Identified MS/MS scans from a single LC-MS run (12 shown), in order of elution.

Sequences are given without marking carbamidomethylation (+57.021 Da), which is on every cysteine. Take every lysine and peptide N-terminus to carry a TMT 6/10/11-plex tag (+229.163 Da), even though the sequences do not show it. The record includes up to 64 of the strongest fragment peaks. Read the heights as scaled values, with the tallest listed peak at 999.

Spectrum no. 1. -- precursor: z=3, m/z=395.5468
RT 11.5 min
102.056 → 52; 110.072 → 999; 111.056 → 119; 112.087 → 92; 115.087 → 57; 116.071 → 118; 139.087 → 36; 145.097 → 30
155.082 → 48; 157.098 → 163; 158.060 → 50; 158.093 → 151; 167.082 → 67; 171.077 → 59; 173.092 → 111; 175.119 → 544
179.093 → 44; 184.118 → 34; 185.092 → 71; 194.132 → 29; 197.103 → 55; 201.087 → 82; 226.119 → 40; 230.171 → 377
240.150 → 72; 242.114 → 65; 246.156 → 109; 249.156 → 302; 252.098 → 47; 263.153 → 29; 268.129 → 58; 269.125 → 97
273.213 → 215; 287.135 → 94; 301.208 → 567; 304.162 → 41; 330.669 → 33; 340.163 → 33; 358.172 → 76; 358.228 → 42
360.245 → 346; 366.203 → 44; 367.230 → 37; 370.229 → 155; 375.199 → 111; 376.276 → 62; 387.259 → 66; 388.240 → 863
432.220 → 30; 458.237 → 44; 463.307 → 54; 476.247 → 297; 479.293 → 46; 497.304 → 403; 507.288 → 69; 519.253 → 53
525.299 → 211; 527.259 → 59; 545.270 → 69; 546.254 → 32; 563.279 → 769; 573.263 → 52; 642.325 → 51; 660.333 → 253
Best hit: ASHPSTAER, probability 0.99
Formula: C46[13C]4H82N15[15N]O17
Intensity explained: 79%
Order not shown by the fragments: none
Assignments:
| m/z | ion |
|---|---|
| 175.119 | y1 |
| 304.162 | y2 |
| 375.199 | y3 |
| 476.247 | y4 |
| 563.279 | y5 |
| 660.333 | y6 |
| 330.669 | y6^2 |
| 301.208 | b1 |
| 388.240 | b2 |
| 525.299 | b3 |
| 263.153 | b3^2 |
| 158.093 | y1-NH3 |
| 287.135 | y2-NH3 |
| 358.172 | y3-NH3 |
| 458.237 | y4-H2O |
| 545.270 | y5-H2O |
| 546.254 | y5-NH3 |
| 642.325 | y6-H2O |
| 370.229 | b2-H2O |
| 507.288 | b3-H2O |
| 273.213 | a1 |
| 360.245 | a2 |
| 497.304 | a3 |
| 145.097 | int TA-CO |
| 155.082 | int TA-H2O |
| 157.098 | int PS-CO |
| 167.082 | int PS-H2O |
| 173.092 | int TA |
| 185.092 | int PS |
| 201.087 | int AE |
| 102.056 | immonium E |
| 110.072 | immonium H |
| 112.087 | immonium R-NH3 |
| 230.171 | tag ion |

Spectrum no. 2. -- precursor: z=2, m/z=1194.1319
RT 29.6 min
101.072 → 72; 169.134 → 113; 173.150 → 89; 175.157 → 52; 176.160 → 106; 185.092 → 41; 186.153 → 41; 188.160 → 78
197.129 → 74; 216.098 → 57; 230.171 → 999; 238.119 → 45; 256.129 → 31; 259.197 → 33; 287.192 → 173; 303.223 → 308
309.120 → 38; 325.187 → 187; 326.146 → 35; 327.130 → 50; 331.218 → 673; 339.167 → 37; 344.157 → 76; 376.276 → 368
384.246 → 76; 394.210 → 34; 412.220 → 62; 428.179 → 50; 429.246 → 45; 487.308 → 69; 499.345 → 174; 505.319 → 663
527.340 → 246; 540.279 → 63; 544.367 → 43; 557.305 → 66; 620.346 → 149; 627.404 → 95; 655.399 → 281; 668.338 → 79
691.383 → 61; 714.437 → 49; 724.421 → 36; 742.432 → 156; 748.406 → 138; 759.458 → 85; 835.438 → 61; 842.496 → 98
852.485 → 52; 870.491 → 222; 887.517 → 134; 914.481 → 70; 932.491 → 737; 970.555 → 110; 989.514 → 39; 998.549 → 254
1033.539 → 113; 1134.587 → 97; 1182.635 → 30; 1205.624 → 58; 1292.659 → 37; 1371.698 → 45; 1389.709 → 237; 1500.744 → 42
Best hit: TPVQSQQPSATTPSGADEK, probability 0.99
Formula: C95[13C]8H169N25[15N]2O37
Intensity explained: 86%
Order not shown by the fragments: P2-V3
Assignments:
| m/z | ion |
|---|---|
| 376.276 | y1 |
| 505.319 | y2 |
| 620.346 | y3 |
| 691.383 | y4 |
| 748.406 | y5 |
| 835.438 | y6 |
| 932.491 | y7 |
| 1033.539 | y8 |
| 1134.587 | y9 |
| 1205.624 | y10 |
| 1292.659 | y11 |
| 1389.709 | y12 |
| 331.218 | b1 |
| 527.340 | b3 |
| 655.399 | b4 |
| 742.432 | b5 |
| 870.491 | b6 |
| 998.549 | b7 |
| 1182.635 | b9 |
| 487.308 | y2-H2O |
| 914.481 | y7-H2O |
| 1371.698 | y12-H2O |
| 1500.744 | y13-NH3 |
| 724.421 | b5-H2O |
| 852.485 | b6-H2O |
| 303.223 | a1 |
| 499.345 | a3 |
| 627.404 | a4 |
| 714.437 | a5 |
| 842.496 | a6 |
| 970.555 | a7 |
| 169.134 | int PV-CO |
| 185.092 | int PS |
| 197.129 | int PV |
| 216.098 | int QS |
| 238.119 | int PSA-H2O |
| 256.129 | int PSA |
| 325.187 | int PVQ |
| 326.146 | int QSQ-H2O |
| 344.157 | int QSQ |
| 412.220 | int PVQS |
| 428.179 | int PSGAD |
| 540.279 | int PVQSQ |
| 668.338 | int PVQSQQ |
| 101.072 | immonium Q |
| 230.171 | tag ion |

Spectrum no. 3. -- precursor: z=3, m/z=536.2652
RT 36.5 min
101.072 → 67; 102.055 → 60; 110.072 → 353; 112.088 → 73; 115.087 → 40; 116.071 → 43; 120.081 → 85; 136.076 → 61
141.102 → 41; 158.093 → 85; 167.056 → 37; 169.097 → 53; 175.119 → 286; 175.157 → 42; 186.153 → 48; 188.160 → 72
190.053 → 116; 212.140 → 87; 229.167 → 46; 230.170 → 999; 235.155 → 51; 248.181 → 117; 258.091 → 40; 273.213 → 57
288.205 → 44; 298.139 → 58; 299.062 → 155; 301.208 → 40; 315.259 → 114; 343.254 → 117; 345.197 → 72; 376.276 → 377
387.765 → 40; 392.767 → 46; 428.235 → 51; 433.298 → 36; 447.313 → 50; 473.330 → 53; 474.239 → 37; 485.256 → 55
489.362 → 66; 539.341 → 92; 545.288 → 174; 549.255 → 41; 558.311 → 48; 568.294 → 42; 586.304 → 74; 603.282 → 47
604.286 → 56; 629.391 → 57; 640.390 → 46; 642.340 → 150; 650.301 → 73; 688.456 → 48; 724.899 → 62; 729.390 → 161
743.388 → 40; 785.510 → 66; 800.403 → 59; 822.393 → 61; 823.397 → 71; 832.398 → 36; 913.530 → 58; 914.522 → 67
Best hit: M(ox)DGTVDTPPCLR, probability 0.90
Formula: C63[13C]4H112N17[15N]O23S2
Intensity explained: 37%
Order not shown by the fragments: M1-G3, V5-D6, P9-C10
Assignments:
| m/z | ion |
|---|---|
| 175.119 | y1 |
| 288.205 | y2 |
| 545.288 | y4 |
| 642.340 | y5 |
| 743.388 | y6 |
| 549.255 | b3 |
| 650.301 | b4 |
| 158.093 | y1-NH3 |
| 428.235 | b2-CH4SO |
| 485.256 | b3-CH4SO |
| 586.304 | b4-CH4SO |
| 800.403 | b6-CH4SO |
| 112.088 | immonium R-NH3 |
| 230.170 | tag ion |

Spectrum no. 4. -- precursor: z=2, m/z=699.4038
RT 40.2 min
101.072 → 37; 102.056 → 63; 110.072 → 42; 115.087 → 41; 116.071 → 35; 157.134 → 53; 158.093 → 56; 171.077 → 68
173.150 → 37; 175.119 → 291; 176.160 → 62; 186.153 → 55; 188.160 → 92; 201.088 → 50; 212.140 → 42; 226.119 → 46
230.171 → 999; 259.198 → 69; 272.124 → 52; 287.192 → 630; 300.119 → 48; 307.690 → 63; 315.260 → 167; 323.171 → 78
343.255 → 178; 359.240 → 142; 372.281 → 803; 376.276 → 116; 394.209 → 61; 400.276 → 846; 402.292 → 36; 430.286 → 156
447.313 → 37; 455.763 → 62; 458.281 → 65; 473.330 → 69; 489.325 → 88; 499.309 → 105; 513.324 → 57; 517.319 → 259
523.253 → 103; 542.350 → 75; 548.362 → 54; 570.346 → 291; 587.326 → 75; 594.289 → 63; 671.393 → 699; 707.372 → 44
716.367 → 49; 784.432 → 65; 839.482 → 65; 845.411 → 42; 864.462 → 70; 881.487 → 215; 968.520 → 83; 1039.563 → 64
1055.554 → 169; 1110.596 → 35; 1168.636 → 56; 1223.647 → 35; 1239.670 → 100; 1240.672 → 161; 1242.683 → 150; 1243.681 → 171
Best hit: LSSPPQAEAIR, probability 0.99
Formula: C58[13C]4H105N16[15N]O19
Intensity explained: 40%
Order not shown by the fragments: P5-Q6, A7-E8
Assignments:
| m/z | ion |
|---|---|
| 175.119 | y1 |
| 359.240 | y3 |
| 784.432 | y7 |
| 881.487 | y8 |
| 968.520 | y9 |
| 1055.554 | y10 |
| 343.255 | b1 |
| 430.286 | b2 |
| 517.319 | b3 |
| 839.482 | b6 |
| 1039.563 | b8 |
| 1110.596 | b9 |
| 158.093 | y1-NH3 |
| 864.462 | y8-NH3 |
| 499.309 | b3-H2O |
| 315.260 | a1 |
| 402.292 | a2 |
| 489.325 | a3 |
| 272.124 | int SSP |
| 323.171 | int PPQ |
| 394.209 | int PPQA |
| 523.253 | int PPQAE |
| 594.289 | int PPQAEA |
| 101.072 | immonium Q |
| 102.056 | immonium E |
| 230.171 | tag ion |

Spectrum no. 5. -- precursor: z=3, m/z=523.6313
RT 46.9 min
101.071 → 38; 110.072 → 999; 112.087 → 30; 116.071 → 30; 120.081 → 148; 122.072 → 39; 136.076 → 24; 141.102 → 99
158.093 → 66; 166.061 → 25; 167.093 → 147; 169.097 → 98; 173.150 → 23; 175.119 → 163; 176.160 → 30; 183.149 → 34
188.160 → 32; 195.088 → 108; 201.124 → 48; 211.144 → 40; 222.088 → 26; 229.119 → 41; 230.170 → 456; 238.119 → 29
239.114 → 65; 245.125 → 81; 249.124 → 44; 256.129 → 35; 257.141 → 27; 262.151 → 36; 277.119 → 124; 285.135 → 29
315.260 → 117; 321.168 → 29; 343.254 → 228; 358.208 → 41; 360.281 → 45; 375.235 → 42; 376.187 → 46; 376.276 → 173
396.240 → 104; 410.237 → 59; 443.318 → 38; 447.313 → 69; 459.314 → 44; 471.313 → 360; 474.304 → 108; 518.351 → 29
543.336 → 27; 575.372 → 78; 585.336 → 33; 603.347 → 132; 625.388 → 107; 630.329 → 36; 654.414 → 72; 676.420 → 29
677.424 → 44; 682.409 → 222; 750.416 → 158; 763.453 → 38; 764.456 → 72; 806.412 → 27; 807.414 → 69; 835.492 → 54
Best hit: IQPGGHFEVLSR, probability 0.99
Formula: C68[13C]4H114N19[15N]O19
Intensity explained: 73%
Order not shown by the fragments: P3-G4
Assignments:
| m/z | ion |
|---|---|
| 175.119 | y1 |
| 262.151 | y2 |
| 375.235 | y3 |
| 474.304 | y4 |
| 603.347 | y5 |
| 750.416 | y6 |
| 343.254 | b1 |
| 471.313 | b2 |
| 625.388 | b4 |
| 682.409 | b5 |
| 410.237 | b6^2 |
| 158.093 | y1-NH3 |
| 245.125 | y2-NH3 |
| 358.208 | y3-NH3 |
| 585.336 | y5-H2O |
| 315.260 | a1 |
| 443.318 | a2 |
| 654.414 | a5 |
| 167.093 | int GH-CO |
| 195.088 | int GH |
| 201.124 | int LS |
| 229.119 | int EV |
| 249.124 | int FE-CO |
| 257.141 | int HF-CO |
| 277.119 | int FE |
| 285.135 | int HF |
| 376.187 | int FEV |
| 101.071 | immonium Q |
| 110.072 | immonium H |
| 112.087 | immonium R-NH3 |
| 120.081 | immonium F |
| 230.170 | tag ion |

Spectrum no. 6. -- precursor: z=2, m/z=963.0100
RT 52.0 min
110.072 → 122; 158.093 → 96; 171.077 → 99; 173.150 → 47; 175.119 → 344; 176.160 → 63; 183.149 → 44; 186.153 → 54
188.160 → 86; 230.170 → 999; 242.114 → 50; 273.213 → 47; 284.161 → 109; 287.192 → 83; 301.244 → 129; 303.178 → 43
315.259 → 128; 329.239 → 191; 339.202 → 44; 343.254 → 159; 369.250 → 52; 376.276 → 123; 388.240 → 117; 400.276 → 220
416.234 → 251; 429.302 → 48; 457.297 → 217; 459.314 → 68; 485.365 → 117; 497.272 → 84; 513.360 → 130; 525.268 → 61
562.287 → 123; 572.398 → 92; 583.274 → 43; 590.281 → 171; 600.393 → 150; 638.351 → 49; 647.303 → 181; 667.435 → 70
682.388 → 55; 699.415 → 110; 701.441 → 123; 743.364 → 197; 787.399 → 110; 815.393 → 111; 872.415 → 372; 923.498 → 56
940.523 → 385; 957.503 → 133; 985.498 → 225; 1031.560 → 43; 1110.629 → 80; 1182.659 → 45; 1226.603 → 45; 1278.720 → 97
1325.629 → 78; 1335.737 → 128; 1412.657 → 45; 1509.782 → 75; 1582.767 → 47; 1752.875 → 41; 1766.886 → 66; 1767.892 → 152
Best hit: LGLSPLQEDCVATHR, probability 0.90
Formula: C79[13C]4H138N23[15N]O26S
Intensity explained: 38%
Order not shown by the fragments: P5-D9, C10-H14
Assignments:
| m/z | ion |
|---|---|
| 175.119 | y1 |
| 743.364 | y6 |
| 1325.629 | y11 |
| 1412.657 | y12 |
| 1582.767 | y14 |
| 343.254 | b1 |
| 400.276 | b2 |
| 513.360 | b3 |
| 600.393 | b4 |
| 1182.659 | b9 |
| 158.093 | y1-NH3 |
| 315.259 | a1 |
| 485.365 | a3 |
| 572.398 | a4 |
| 339.202 | int PLQ |
| 583.274 | int PLQED |
| 110.072 | immonium H |
| 230.170 | tag ion |

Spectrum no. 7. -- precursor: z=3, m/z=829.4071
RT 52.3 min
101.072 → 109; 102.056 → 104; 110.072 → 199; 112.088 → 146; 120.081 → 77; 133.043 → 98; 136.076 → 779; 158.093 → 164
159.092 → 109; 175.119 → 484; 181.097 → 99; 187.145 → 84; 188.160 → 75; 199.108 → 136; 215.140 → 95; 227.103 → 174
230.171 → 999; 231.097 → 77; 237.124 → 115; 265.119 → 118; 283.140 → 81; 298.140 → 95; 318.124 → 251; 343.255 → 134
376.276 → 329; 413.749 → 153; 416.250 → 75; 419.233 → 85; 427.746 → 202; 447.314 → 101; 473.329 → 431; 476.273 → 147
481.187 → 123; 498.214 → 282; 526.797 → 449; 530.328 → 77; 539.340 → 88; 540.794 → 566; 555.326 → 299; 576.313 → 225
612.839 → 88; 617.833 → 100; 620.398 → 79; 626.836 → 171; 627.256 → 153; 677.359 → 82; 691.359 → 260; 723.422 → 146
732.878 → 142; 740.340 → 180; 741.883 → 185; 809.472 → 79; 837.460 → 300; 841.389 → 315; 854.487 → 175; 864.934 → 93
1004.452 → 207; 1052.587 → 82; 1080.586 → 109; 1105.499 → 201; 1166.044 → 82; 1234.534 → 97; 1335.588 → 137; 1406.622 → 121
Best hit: WRPANPEATETYTLEYCR, probability 0.99
Formula: C107[13C]4H165N28[15N]O34S
Intensity explained: 77%
Order not shown by the fragments: R2-N5, Y16-C17
Assignments:
| m/z | ion |
|---|---|
| 175.119 | y1 |
| 498.214 | y3 |
| 627.256 | y4 |
| 740.340 | y5 |
| 841.389 | y6 |
| 1004.452 | y7 |
| 1105.499 | y8 |
| 1234.534 | y9 |
| 1335.588 | y10 |
| 1406.622 | y11 |
| 416.250 | b1 |
| 854.487 | b5 |
| 427.746 | b5^2 |
| 476.273 | b6^2 |
| 1080.586 | b7 |
| 540.794 | b7^2 |
| 576.313 | b8^2 |
| 626.836 | b9^2 |
| 691.359 | b10^2 |
| 741.883 | b11^2 |
| 158.093 | y1-NH3 |
| 318.124 | y2-NH3 |
| 481.187 | y3-NH3 |
| 555.326 | b2-NH3 |
| 723.422 | b4-NH3 |
| 837.460 | b5-NH3 |
| 419.233 | b5-NH3^2 |
| 617.833 | b9-H2O^2 |
| 732.878 | b11-H2O^2 |
| 864.934 | b13-H2O^2 |
| 1052.587 | a7 |
| 187.145 | int TL-CO |
| 199.108 | int PE-CO |
| 215.140 | int TL |
| 227.103 | int PE |
| 231.097 | int TE |
| 237.124 | int TY-CO |
| 265.119 | int TY |
| 283.140 | int PAN |
| 298.140 | int PEA |
| 102.056 | immonium E |
| 112.088 | immonium R-NH3 |
| 133.043 | immonium C(cam) |
| 136.076 | immonium Y |
| 159.092 | immonium W |
| 230.171 | tag ion |

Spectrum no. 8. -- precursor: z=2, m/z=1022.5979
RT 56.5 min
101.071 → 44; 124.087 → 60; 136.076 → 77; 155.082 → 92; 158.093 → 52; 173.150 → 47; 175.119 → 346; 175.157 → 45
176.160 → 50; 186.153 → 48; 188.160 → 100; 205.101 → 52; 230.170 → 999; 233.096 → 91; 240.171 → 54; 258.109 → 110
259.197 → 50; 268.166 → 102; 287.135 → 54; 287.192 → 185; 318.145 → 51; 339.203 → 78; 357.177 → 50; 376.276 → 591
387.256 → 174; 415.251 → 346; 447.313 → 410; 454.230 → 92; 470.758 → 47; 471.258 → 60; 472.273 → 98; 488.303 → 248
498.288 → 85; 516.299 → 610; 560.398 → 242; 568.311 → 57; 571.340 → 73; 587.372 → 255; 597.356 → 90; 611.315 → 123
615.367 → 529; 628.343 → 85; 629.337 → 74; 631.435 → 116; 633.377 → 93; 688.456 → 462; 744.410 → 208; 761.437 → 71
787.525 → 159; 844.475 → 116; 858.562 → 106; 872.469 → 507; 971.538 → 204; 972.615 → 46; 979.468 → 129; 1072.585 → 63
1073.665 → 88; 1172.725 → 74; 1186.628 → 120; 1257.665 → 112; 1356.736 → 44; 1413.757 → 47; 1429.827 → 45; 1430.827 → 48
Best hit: GQTVEQVTNAVGALAK, probability 0.99
Formula: C83[13C]8H156N22[15N]2O28
Intensity explained: 75%
Order not shown by the fragments: none
Assignments:
| m/z | ion |
|---|---|
| 376.276 | y1 |
| 447.313 | y2 |
| 560.398 | y3 |
| 631.435 | y4 |
| 688.456 | y5 |
| 787.525 | y6 |
| 858.562 | y7 |
| 1172.725 | y10 |
| 1429.827 | y12 |
| 287.192 | b1 |
| 415.251 | b2 |
| 516.299 | b3 |
| 615.367 | b4 |
| 744.410 | b5 |
| 872.469 | b6 |
| 971.538 | b7 |
| 1072.585 | b8 |
| 1186.628 | b9 |
| 1257.665 | b10 |
| 1356.736 | b11 |
| 1413.757 | b12 |
| 498.288 | b3-H2O |
| 597.356 | b4-H2O |
| 259.197 | a1 |
| 387.256 | a2 |
| 488.303 | a3 |
| 587.372 | a4 |
| 844.475 | a6 |
| 258.109 | int EQ |
| 287.135 | int TNA |
| 357.177 | int VEQ |
| 101.071 | immonium Q |
| 230.170 | tag ion |
| 1430.827 | y12 M+1 |

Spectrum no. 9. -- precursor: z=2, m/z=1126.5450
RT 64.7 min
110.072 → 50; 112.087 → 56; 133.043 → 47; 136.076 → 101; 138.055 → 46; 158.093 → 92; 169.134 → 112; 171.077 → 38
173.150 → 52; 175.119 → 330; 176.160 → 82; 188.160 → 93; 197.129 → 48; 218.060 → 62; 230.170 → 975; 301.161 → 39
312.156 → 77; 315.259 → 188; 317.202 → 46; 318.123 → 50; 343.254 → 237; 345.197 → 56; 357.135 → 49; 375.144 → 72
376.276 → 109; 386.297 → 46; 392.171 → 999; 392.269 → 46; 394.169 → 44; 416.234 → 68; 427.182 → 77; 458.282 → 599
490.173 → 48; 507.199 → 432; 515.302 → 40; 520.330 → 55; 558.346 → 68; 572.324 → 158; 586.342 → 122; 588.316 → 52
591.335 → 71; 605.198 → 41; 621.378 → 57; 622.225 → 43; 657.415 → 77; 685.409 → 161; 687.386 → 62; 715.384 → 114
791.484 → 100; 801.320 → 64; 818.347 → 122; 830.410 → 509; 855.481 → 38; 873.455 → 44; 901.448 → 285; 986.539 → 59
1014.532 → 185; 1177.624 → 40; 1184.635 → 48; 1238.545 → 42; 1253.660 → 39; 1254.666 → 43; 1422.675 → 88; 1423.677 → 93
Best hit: LDQEDALLGSYPVDDGCR, probability 0.99
Formula: C92[13C]4H151N24[15N]O35S
Intensity explained: 80%
Order not shown by the fragments: L8-G9, S10-Y11, P12-V13, G16-C17
Assignments:
| m/z | ion |
|---|---|
| 175.119 | y1 |
| 392.171 | y3 |
| 507.199 | y4 |
| 622.225 | y5 |
| 818.347 | y7 |
| 1238.545 | y11 |
| 1422.675 | y13 |
| 343.254 | b1 |
| 458.282 | b2 |
| 586.342 | b3 |
| 715.384 | b4 |
| 830.410 | b5 |
| 901.448 | b6 |
| 1014.532 | b7 |
| 1184.635 | b9 |
| 158.093 | y1-NH3 |
| 318.123 | y2-NH3 |
| 375.144 | y3-NH3 |
| 490.173 | y4-NH3 |
| 605.198 | y5-NH3 |
| 801.320 | y7-NH3 |
| 1253.660 | b10-H2O |
| 315.259 | a1 |
| 558.346 | a3 |
| 687.386 | a4 |
| 873.455 | a6 |
| 986.539 | a7 |
| 169.134 | int PV-CO |
| 197.129 | int PV |
| 218.060 | int GC |
| 312.156 | int PVD |
| 427.182 | int PVDD |
| 112.087 | immonium R-NH3 |
| 133.043 | immonium C(cam) |
| 136.076 | immonium Y |
| 230.170 | tag ion |
| 1254.666 | b10-H2O M+1 |
| 1423.677 | y13 M+1 |

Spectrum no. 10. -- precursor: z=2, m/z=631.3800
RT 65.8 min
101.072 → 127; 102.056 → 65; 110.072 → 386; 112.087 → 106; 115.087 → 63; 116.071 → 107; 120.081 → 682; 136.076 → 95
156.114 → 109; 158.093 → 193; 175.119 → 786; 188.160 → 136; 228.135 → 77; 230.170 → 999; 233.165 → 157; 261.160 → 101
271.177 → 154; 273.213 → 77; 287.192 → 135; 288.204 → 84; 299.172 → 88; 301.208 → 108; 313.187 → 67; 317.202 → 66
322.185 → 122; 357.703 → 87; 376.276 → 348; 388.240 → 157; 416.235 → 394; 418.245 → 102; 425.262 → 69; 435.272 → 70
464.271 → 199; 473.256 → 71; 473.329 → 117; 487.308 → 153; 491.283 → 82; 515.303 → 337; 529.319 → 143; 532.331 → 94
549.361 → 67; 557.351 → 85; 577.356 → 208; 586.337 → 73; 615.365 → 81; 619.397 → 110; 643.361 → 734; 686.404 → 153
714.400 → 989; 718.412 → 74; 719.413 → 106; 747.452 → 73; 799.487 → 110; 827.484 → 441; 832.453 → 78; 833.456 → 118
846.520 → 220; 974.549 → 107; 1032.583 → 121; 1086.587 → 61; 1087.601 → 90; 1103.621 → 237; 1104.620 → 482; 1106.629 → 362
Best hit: GEVQALFLR, probability 0.99
Formula: C55[13C]4H97N14[15N]O15
Intensity explained: 63%
Order not shown by the fragments: none
Assignments:
| m/z | ion |
|---|---|
| 175.119 | y1 |
| 288.204 | y2 |
| 435.272 | y3 |
| 619.397 | y5 |
| 747.452 | y6 |
| 846.520 | y7 |
| 287.192 | b1 |
| 416.235 | b2 |
| 515.303 | b3 |
| 643.361 | b4 |
| 714.400 | b5 |
| 827.484 | b6 |
| 974.549 | b7 |
| 158.093 | y1-NH3 |
| 271.177 | y2-NH3 |
| 418.245 | y3-NH3 |
| 388.240 | a2 |
| 487.308 | a3 |
| 615.365 | a4 |
| 686.404 | a5 |
| 799.487 | a6 |
| 228.135 | int VQ |
| 233.165 | int LF-CO |
| 261.160 | int LF |
| 299.172 | int VQA |
| 313.187 | int QAL |
| 101.072 | immonium Q |
| 102.056 | immonium E |
| 112.087 | immonium R-NH3 |
| 120.081 | immonium F |
| 230.170 | tag ion |

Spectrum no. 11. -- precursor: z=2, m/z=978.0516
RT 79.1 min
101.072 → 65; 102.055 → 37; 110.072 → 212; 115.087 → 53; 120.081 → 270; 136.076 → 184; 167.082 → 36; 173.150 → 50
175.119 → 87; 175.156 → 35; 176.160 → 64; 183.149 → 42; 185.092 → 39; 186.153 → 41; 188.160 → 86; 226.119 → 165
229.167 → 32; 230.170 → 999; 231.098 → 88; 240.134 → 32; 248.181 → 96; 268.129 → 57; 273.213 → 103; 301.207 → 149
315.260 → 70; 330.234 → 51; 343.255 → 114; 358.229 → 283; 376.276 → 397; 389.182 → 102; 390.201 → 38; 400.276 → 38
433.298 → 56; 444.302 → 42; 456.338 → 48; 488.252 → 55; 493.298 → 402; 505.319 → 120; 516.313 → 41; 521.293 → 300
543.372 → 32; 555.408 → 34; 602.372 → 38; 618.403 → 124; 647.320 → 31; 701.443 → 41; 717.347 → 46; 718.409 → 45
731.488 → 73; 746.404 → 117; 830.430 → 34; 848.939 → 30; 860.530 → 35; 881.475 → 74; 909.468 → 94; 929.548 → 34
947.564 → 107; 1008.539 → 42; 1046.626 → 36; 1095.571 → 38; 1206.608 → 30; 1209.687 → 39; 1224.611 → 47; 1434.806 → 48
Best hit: AGYPQYVSEILEK, probability 0.99
Formula: C85[13C]8H145N17[15N]2O26
Intensity explained: 68%
Order not shown by the fragments: P4-Q5
Assignments:
| m/z | ion |
|---|---|
| 376.276 | y1 |
| 505.319 | y2 |
| 618.403 | y3 |
| 731.488 | y4 |
| 860.530 | y5 |
| 947.564 | y6 |
| 1046.626 | y7 |
| 1209.687 | y8 |
| 1434.806 | y10 |
| 301.207 | b1 |
| 358.229 | b2 |
| 521.293 | b3 |
| 746.404 | b5 |
| 909.468 | b6 |
| 1008.539 | b7 |
| 1095.571 | b8 |
| 1224.611 | b9 |
| 929.548 | y6-H2O |
| 1206.608 | b9-H2O |
| 273.213 | a1 |
| 330.234 | a2 |
| 493.298 | a3 |
| 718.409 | a5 |
| 881.475 | a6 |
| 226.119 | int PQ |
| 389.182 | int YPQ |
| 488.252 | int PQYV |
| 101.072 | immonium Q |
| 102.055 | immonium E |
| 136.076 | immonium Y |
| 230.170 | tag ion |

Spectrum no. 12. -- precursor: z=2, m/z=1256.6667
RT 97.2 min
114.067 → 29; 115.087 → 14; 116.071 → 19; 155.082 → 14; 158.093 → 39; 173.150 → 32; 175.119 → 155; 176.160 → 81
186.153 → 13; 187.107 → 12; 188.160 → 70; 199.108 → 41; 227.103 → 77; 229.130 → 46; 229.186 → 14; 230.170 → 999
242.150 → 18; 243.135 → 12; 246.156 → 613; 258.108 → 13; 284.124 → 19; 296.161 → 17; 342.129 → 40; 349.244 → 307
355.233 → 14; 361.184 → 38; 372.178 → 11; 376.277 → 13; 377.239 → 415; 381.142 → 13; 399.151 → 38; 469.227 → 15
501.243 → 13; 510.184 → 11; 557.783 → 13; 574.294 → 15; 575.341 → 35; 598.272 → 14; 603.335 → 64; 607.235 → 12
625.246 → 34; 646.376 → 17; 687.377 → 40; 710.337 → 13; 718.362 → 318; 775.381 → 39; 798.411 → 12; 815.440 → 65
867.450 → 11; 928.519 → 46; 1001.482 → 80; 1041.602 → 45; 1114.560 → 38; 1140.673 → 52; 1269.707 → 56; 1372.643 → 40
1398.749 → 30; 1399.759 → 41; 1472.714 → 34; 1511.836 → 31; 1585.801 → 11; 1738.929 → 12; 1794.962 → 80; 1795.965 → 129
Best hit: FPEDGPELEEVLIQLAAADAR, probability 0.99
Formula: C109[13C]4H179N26[15N]O37
Intensity explained: 90%
Order not shown by the fragments: P2-E3, P6-E7
Assignments:
| m/z | ion |
|---|---|
| 175.119 | y1 |
| 246.156 | y2 |
| 361.184 | y3 |
| 574.294 | y6 |
| 687.377 | y7 |
| 815.440 | y8 |
| 928.519 | y9 |
| 1041.602 | y10 |
| 1140.673 | y11 |
| 1269.707 | y12 |
| 1398.749 | y13 |
| 1511.836 | y14 |
| 1794.962 | y17 |
| 377.239 | b1 |
| 603.335 | b3 |
| 718.362 | b4 |
| 775.381 | b5 |
| 1001.482 | b7 |
| 1114.560 | b8 |
| 1372.643 | b10 |
| 158.093 | y1-NH3 |
| 229.130 | y2-NH3 |
| 798.411 | y8-NH3 |
| 349.244 | a1 |
| 575.341 | a3 |
| 155.082 | int GP |
| 199.108 | int PE-CO |
| 227.103 | int PE |
| 242.150 | int IQ |
| 243.135 | int EL |
| 258.108 | int AAD |
| 284.124 | int GPE |
| 342.129 | int PED |
| 355.233 | int LIQ |
| 372.178 | int ELE |
| 399.151 | int PEDG |
| 469.227 | int PELE |
| 598.272 | int PELEE |
| 625.246 | int PEDGPE |
| 230.170 | tag ion |
| 1399.759 | y13 M+1 |
| 1795.965 | y17 M+1 |

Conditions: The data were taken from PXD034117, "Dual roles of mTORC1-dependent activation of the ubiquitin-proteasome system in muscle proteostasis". The material is from Mus musculus. Experimental condition: material: skeletal muscle. The proteins were cleaved with trypsin. Instrument of acquisition: Q Exactive HF.